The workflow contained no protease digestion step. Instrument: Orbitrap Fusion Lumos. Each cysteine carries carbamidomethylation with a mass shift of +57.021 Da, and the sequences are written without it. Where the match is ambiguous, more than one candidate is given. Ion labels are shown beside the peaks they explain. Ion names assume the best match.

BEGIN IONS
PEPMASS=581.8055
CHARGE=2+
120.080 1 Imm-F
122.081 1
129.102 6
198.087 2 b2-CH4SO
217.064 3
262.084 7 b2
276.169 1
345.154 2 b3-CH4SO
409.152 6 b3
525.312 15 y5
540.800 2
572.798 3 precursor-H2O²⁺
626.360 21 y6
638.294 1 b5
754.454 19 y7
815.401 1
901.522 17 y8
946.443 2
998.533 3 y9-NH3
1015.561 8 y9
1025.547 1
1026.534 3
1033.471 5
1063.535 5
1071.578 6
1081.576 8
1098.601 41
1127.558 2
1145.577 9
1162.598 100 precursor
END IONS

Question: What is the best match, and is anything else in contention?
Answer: {"M[Oxidation]NFKTPRGPV": "99%"}

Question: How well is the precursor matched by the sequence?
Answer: Theoretical m/z 581.8055; mass error 0.0 ppm.

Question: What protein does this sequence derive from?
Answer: Small ribosomal subunit protein eS17 (RPS17, P08708, Homo sapiens), residues 126 to 135.

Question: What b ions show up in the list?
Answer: b2, b3 and b5.